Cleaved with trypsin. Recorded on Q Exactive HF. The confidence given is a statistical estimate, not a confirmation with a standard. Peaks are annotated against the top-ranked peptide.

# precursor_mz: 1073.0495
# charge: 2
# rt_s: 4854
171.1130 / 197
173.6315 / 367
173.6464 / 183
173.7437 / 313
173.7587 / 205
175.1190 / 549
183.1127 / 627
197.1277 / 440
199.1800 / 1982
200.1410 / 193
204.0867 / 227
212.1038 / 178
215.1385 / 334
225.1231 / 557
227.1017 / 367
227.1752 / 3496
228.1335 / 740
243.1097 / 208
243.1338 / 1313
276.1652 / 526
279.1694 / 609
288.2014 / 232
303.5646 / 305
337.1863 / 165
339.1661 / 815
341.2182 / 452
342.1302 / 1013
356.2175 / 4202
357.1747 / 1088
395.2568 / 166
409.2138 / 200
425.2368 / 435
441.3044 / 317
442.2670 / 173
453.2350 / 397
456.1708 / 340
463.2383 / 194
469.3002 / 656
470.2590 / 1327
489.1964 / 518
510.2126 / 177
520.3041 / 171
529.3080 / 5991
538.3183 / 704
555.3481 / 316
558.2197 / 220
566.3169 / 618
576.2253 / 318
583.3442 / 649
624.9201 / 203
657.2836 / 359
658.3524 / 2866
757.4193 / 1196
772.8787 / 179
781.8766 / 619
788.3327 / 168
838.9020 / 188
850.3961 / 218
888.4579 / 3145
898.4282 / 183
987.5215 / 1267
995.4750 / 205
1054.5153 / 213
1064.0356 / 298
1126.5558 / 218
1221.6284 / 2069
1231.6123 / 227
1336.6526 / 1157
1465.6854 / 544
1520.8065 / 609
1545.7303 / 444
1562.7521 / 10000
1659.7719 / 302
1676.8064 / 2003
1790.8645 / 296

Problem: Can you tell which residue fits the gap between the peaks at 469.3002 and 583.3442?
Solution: Gap: 114.0440 | Match: asparagine (N) | Residue mass: 114.0429

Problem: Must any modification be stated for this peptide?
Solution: No, there is none to report.

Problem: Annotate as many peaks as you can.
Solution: 175.1190 -> y1, 276.1652 -> y2, 529.3080 -> y5, 658.3524 -> y6, 757.4193 -> y7, 888.4579 -> y8, 987.5215 -> y9, 1221.6284 -> y11, 1336.6526 -> y12, 1465.6854 -> y13, 1562.7521 -> y14, 781.8766 -> y14(2+), 1676.8064 -> y15, 838.9020 -> y15(2+), 227.1752 -> b2, 356.2175 -> b3, 469.3002 -> b4, 583.3442 -> b5, 1545.7303 -> y14-17, 772.8787 -> y14-18(2+), 1659.7719 -> y15-17, 566.3169 -> b5-17, 1054.5153 -> b9-17, 199.1800 -> a2, 441.3044 -> a4, 555.3481 -> a5, 1064.0356 -> prec-18(2+), 200.1410 -> internal LN-28, 212.1038 -> internal NP, 215.1385 -> internal LE-28, 225.1231 -> internal LE-18, 227.1017 -> internal PE, 228.1335 -> internal LN, 243.1338 -> internal LE, 339.1661 -> internal ELN-18, 342.1302 -> internal PED, 357.1747 -> internal ELN, 456.1708 -> internal NPED, 470.2590 -> internal LELN, 489.1964 -> internal PEDF, 576.2253 -> internal PEDFS

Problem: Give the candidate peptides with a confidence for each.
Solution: ILELNPEDFSVMVEPGVTR (0.99)

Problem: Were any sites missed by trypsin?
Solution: No, none.

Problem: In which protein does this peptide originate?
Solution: Probable D-lactate dehydrogenase, mitochondrial (LDHD, A0AAA9SMC1), residues 122 to 140.